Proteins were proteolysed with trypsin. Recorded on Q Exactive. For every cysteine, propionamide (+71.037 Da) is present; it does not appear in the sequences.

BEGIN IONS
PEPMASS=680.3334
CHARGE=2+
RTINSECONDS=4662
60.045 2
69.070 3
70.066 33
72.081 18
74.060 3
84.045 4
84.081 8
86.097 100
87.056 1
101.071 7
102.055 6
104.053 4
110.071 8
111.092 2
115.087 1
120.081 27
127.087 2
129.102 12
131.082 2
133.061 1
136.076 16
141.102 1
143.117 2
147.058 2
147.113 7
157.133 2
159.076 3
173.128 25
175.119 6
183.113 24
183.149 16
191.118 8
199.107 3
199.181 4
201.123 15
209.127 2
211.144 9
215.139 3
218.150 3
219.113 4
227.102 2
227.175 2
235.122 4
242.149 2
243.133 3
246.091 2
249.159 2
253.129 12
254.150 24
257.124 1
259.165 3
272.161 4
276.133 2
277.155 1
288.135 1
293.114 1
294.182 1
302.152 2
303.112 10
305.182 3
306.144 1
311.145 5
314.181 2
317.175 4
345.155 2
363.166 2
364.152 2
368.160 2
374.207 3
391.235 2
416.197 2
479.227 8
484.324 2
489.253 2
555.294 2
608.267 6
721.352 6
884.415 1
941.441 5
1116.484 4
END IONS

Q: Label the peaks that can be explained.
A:
147.113 → y1 +K
218.150 → y2 +A
305.182 → y3 +S
479.227 → y4 +C
608.267 → y5 +E
721.352 → y6 +L
884.415 → y7 +Y
941.441 → y8 +G
201.123 → b2 +IS
272.161 → b3 +A
129.102 → y1-H2O
183.113 → b2-H2O
254.150 → b3-H2O
173.128 → a2
131.082 → int. SA-CO
159.076 → int. SA
191.118 → int. AF-CO
215.139 → int. LE-CO
219.113 → int. AF
243.133 → int. LE
249.159 → int. YL-CO
276.133 → int. AFG
277.155 → int. YL
288.135 → int. SAF-H2O
306.144 → int. SAF
363.166 → int. SAFG
368.160 → int. FGY
60.045 → Imm-S
84.045 → Imm-E-H2O
84.081 → Imm-K-NH3
86.097 → Imm-L/I
102.055 → Imm-E
120.081 → Imm-F
136.076 → Imm-Y

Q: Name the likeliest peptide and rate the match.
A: ISAFGYLECSAK, probability 0.99

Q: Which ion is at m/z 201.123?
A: Assignment for m/z 201.123: b2, i.e. the first 2 residues (IS), charge 1+.

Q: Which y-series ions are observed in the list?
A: y1, y2, y3, y4, y5, y6, y7 and y8.